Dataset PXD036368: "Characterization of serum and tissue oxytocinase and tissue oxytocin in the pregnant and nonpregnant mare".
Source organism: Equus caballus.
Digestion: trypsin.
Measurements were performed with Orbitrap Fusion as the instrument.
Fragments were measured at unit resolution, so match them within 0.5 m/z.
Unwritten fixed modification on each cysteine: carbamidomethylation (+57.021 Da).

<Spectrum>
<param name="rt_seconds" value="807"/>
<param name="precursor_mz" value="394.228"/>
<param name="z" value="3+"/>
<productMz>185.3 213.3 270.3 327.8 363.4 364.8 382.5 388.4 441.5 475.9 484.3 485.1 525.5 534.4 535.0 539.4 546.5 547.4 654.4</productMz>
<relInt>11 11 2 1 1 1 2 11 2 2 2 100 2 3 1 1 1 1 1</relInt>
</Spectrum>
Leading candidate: QDIVLSGAHIK
Confidence: 60%
Alternative assignments: anything else (prob. 40%)
Labelled peaks: 388.4 p-H2O 3+, 525.5 y(5)